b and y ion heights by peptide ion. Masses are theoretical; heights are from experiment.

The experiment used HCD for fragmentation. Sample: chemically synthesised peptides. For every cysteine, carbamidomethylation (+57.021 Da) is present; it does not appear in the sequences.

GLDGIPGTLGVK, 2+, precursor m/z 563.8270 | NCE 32
	671.409=100 = y7
	343.161=21 = b4
	171.113=14 = b2
	956.541=10 = y10
	286.140=10 = b3
	841.514=6 = y9
	336.208=5 = y7 2+
	303.203=4 = y3
	456.245=4 = b5
	574.356=3 = y6
	416.287=2 = y4
	784.493=2 = y8
	147.113=1 = y1
	517.334=1 = y5
	246.181=1 = y2
	711.367=1 = b8
	553.298=1 = b6

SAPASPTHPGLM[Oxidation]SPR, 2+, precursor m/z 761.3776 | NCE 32
	682.343=100 = y13 2+
	773.397=67 = y7
	1108.557=38 = y10
	256.129=36 = b3
	554.782=30 = y10 2+
	598.298=25 = y11 2+
	749.358=12 = b8
	455.732=10 = y8 2+
	910.456=10 = y8
	1195.589=8 = y11
	1266.626=7 = y12
	717.862=7 = y14 2+
	506.239=6 = y4
	327.166=6 = b4
	1363.679=5 = y13
	414.198=5 = b5
	1011.504=5 = y9
	676.345=4 = y6
	159.076=4 = b2
	272.172=3 = y2
	633.817=3 = y12 2+
	359.204=3 = y3
	387.202=3 = y7 2+

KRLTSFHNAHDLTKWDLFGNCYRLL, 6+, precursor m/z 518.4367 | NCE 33
	401.287=100 = y3
	564.350=74 = y4
	132.102=47 = y1
	651.003=32 = b16 3+
	436.558=29 = b11 3+
	654.334=27 = b11 2+
	688.697=21 = b17 3+
	528.291=20 = b9 2+
	724.381=18 = y5
	761.400=15 = b13 2+
	362.694=14 = y5 2+
	710.876=13 = b12 2+
	435.751=13 = b7 2+
	245.186=12 = y2
	596.820=10 = b10 2+
	612.660=10 = b15 3+
	474.253=8 = b12 3+
	825.447=8 = b14 2+
	492.772=8 = b8 2+
	733.436=7 = b6
	398.216=6 = b10 3+
	870.494=6 = b7
	550.634=5 = b14 3+
	507.936=5 = b13 3+
	285.203=4 = b2
	918.487=3 = b15 2+
	282.679=2 = y4 2+

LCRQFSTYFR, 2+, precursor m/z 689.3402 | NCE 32
	175.119=100 = y1
	948.457=61 = y7
	820.399=42 = y6
	673.330=41 = y5
	1056.493=37 = b8
	430.223=34 = b3
	274.122=27 = b2
	893.430=25 = b7
	1203.562=24 = b9
	552.783=23 = y8 2+
	632.798=16 = y9 2+
	322.187=15 = y2
	586.298=15 = y4
	558.282=11 = b4
	485.251=11 = y3
	705.350=11 = b5
	792.382=10 = b6
	447.219=4 = b7 2+
	528.750=2 = b8 2+
	602.284=2 = b9 2+
	474.732=1 = y7 2+

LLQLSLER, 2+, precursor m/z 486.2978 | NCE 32
	745.420=100 = y6
	617.362=71 = y5
	504.278=56 = y4
	227.175=24 = b2
	175.119=16 = y1
	355.234=15 = b3
	858.504=14 = y7
	304.162=11 = y2
	417.246=10 = y3
	252.642=4 = y4 2+
	373.214=2 = y6 2+
	429.756=2 = y7 2+
	468.318=1 = b4
	309.184=1 = y5 2+
	555.350=1 = b5

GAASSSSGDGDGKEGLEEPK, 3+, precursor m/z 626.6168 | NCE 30
	839.874=100 = y17 2+
	796.358=96 = y16 2+
	752.842=76 = y15 2+
	244.166=63 = y2
	129.066=53 = b2
	875.392=51 = y18 2+
	709.326=50 = y14 2+
	200.103=33 = b3
	665.810=27 = y13 2+
	579.786=18 = y11 2+
	801.399=14 = y7
	287.135=14 = b4
	866.369=11 = b19 2+
	493.761=11 = y9 2+
	672.356=11 = y6
	1158.564=9 = y11
	986.515=9 = y9
	147.113=7 = y1
	502.251=6 = y4
	637.299=6 = y12 2+
	373.208=6 = y3
	374.167=3 = b5
	1330.612=3 = y13
	1273.591=3 = y12
	1417.644=2 = y14
	187.108=1 = y3 2+

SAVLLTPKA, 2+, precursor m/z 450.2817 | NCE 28
	315.203=100 = y3
	642.419=70 = y6
	258.145=54 = b3
	159.076=53 = b2
	529.334=43 = y5
	416.250=41 = y4
	741.487=39 = y7
	218.150=13 = y2
	371.229=11 = b4
	812.524=2 = y8

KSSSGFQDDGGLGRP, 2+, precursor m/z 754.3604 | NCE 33
	556.320=100 = y6
	1379.619=61 = y14
	671.347=59 = y7
	1118.522=59 = y11
	786.374=47 = y8
	1292.587=45 = y13
	914.433=36 = y9
	1205.555=30 = y12
	116.071=30 = y1
	696.829=29 = b14 2+
	690.313=26 = y14 2+
	216.134=22 = b2
	722.347=18 = b7
	303.166=15 = b3

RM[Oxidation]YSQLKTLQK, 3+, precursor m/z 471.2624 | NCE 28
	682.298=100 = b5
	795.382=87 = b6
	489.303=86 = y4
	617.398=79 = y5
	147.113=73 = y1
	512.766=47 = b8 2+
	569.308=44 = b9 2+
	730.482=39 = y6
	554.239=38 = b4
	633.337=33 = b10 2+
	467.207=31 = b3
	365.745=16 = y6 2+
	275.171=16 = y2
	309.203=15 = y5 2+
	388.255=14 = y3
	923.477=12 = b7
	462.242=10 = b7 2+
	277.623=10 = b4 2+
	304.144=9 = b2
	473.290=4 = y8 2+
	858.541=3 = y7
	341.652=3 = b5 2+
	429.774=3 = y7 2+

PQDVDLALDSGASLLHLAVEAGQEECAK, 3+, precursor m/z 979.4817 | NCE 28
	1356.163=100 = y26 2+
	1135.060=99 = y22 2+
	226.119=92 = b2
	1191.531=92 = y11
	816.915=90 = b16 2+
	440.214=89 = b4
	1099.542=79 = y21 2+
	341.146=74 = b3
	555.241=64 = b5
	1043.000=64 = y20 2+
	1249.116=63 = y24 2+
	985.486=62 = y19 2+
	1021.425=58 = y9
	668.325=58 = b6
	892.383=46 = y8
	1120.494=43 = y10
	1304.615=40 = y12
	721.341=39 = y13 2+
	873.457=38 = b17 2+
	958.510=36 = b19 2+
	852.446=35 = b8
	1298.650=34 = y25 2+
	821.346=31 = y7
	908.976=28 = b18 2+
	1441.674=27 = y13
	739.362=22 = b7
	378.181=15 = y3

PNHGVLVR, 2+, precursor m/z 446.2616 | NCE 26
	340.714=100 = y6 2+
	543.361=67 = y5
	680.420=62 = y6
	359.206=60 = b7 2+
	397.735=49 = y7 2+
	175.119=36 = y1
	212.103=28 = b2
	794.463=21 = y7
	349.162=9 = b3
	387.271=9 = y3
	486.340=7 = y4
	618.336=5 = b6

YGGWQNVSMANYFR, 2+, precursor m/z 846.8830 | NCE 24
	888.403=100 = y7
	1101.515=38 = y9
	1229.573=23 = y10
	805.363=20 = b7
	987.472=19 = y8
	670.331=18 = y5
	801.371=16 = y6
	592.251=13 = b5
	599.294=12 = y4
	464.193=9 = b4
	322.187=7 = y2
	708.330=7 = y11 2+
	485.251=6 = y3
	706.294=5 = b6
	175.119=4 = y1
	615.290=3 = y10 2+
	1023.435=3 = b9
	278.114=3 = b3
	736.841=3 = y12 2+
	892.395=3 = b8
	765.351=2 = y13 2+
	1415.652=2 = y11
	1208.515=1 = b11
	1094.472=1 = b10
	221.092=1 = b2
	1371.579=1 = b12

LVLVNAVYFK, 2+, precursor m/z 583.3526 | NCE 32
	213.160=100 = b2
	953.545=75 = y8
	741.393=51 = y6
	840.461=40 = y7
	457.245=39 = y3
	326.244=19 = b3
	294.181=15 = y2
	556.313=11 = y4
	627.350=11 = y5
	1052.614=7 = y9
	147.113=7 = y1
	425.312=1 = b4
	610.392=1 = b6
	477.276=1 = y8 2+
	420.734=1 = y7 2+
	371.200=1 = y6 2+

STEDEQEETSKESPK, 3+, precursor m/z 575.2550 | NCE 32
	768.339=100 = y13 2+
	703.818=76 = y12 2+
	189.087=50 = b2
	244.166=32 = y2
	646.304=27 = y11 2+
	776.415=25 = y7
	905.457=24 = y8
	1034.500=23 = y9
	331.198=22 = y3
	581.783=19 = y10 2+
	675.367=17 = y6
	517.754=11 = y9 2+
	818.863=9 = y14 2+
	460.240=9 = y4
	588.335=8 = y5
	388.711=7 = y7 2+
	1162.559=7 = y10
	453.232=5 = y8 2+
	147.113=5 = y1
	338.187=4 = y6 2+
	433.157=2 = b4